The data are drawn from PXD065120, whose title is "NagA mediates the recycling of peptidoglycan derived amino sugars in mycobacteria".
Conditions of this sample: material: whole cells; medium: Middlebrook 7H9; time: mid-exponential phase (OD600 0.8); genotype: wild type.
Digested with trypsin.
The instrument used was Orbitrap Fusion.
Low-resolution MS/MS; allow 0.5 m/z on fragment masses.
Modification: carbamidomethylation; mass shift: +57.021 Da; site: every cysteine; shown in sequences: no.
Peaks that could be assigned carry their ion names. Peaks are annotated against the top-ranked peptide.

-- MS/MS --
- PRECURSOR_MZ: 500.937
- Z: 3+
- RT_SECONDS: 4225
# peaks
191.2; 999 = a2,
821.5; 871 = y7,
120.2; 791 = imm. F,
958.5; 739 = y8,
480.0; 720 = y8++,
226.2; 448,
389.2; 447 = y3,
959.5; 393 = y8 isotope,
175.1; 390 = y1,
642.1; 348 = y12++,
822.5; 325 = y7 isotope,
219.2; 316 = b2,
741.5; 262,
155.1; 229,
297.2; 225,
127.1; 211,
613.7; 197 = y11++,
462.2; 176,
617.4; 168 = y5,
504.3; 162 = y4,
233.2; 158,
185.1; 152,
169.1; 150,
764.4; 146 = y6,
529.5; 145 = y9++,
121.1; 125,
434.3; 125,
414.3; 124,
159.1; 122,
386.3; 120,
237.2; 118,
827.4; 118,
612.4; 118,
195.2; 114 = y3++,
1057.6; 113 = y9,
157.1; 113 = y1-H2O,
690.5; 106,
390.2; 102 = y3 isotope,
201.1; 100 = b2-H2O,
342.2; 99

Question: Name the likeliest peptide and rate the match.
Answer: AFGPAVHGFLDTIR (99%)

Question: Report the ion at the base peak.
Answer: The peak at m/z 191.2 is the ion a2, which here means the first 2 residues (AF), charge 1+, minus CO.

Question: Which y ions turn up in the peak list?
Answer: y1, y3, y4, y5, y6, y7, y8, y9, y11 and y12.